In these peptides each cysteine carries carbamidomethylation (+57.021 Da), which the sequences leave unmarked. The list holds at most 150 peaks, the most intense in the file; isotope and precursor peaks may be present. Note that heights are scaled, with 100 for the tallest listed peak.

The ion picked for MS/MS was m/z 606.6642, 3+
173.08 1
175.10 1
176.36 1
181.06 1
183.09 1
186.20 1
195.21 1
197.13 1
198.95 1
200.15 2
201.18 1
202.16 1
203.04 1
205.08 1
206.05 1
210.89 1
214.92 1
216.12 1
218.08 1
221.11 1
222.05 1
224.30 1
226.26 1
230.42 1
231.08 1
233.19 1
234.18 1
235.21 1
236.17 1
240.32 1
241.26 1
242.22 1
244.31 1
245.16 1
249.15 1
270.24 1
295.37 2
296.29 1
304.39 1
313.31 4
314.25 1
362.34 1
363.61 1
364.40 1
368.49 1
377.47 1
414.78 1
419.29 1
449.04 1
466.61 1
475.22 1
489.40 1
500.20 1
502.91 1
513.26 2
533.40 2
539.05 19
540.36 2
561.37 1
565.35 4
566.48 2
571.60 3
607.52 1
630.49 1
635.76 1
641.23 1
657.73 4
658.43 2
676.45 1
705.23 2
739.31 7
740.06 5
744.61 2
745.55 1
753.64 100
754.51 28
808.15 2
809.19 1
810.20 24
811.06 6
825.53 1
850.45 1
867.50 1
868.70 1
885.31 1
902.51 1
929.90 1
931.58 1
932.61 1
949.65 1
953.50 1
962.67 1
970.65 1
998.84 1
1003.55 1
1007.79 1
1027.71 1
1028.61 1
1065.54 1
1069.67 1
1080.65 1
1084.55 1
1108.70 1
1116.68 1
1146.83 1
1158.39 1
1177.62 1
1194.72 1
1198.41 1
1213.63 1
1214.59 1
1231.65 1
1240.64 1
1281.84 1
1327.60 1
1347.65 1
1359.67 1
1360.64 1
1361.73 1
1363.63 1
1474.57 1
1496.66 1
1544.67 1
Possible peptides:
  AKIPGASQAQFDELSKK [90%]
Monoisotopic mass: 1816.9683 Da
Error: +1.4 ppm
Bonds covered: 3 of 16
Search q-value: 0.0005
Residues whose order the peaks leave open: A1-K2, P4-Q8, A9-K17
Fragment matches:
295.37  b3-H2O
313.31  b3
533.40  y9^2+
744.61  y14-H2O^2+
753.64  y14^2+ or b8
810.20  y15^2+

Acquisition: Digestion protease: trypsin. Analysis was carried out on LTQ Orbitrap Velos. Fragments were measured at unit resolution, so match them within 0.5 m/z.